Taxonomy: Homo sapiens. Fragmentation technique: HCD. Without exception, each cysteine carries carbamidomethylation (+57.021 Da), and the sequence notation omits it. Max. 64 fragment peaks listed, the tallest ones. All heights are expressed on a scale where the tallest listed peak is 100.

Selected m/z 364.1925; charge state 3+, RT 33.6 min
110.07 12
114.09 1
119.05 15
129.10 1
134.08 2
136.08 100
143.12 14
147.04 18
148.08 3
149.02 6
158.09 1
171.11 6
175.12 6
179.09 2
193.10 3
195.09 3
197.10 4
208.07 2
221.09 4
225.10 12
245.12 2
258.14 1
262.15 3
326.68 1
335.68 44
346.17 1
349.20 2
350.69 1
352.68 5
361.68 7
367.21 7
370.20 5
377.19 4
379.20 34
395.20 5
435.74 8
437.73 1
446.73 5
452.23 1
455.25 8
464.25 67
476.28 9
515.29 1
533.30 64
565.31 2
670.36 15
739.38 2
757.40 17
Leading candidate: YGLSHGLTSR
Est. probability: 99%
Matched intensity: 84%
Source protein: Haloacid dehalogenase-like hydrolase domain-containing protein 3 (HDHD3, Q9BSH5)
Taxon: Homo sapiens
Measured neutral mass: 1089.556 Da
Annotation:
110.07 12 imm H
114.09 1 ?
119.05 15 ?
129.10 1 ?
134.08 2 ?
136.08 100 imm Y
143.12 14 int. GL-CO
147.04 18 ?
148.08 3 ?
149.02 6 ?
158.09 1 y1-NH3
171.11 6 int. GL
175.12 6 y1
179.09 2 ?
193.10 3 a2
195.09 3 int. HG
197.10 4 int. SH-CO
208.07 2 ?
221.09 4 b2
225.10 12 int. SH
245.12 2 y2-NH3
258.14 1 int. GLS
262.15 3 y2
326.68 1 y6-H2O^2
335.68 44 y6^2
346.17 1 y3-NH3
349.20 2 ?
350.69 1 ?
352.68 5 ?
361.68 7 ?
367.21 7 ?
370.20 5 y7-H2O^2
377.19 4 ?
379.20 34 y7^2
395.20 5 int. GLSH
435.74 8 y8^2
437.73 1 ?
446.73 5 ?
452.23 1 ?
455.25 8 y9-H2O^2
464.25 67 y9^2
476.28 9 y4
515.29 1 y5-H2O
533.30 64 y5
565.31 2 ?
670.36 15 y6
739.38 2 y7-H2O
757.40 17 y7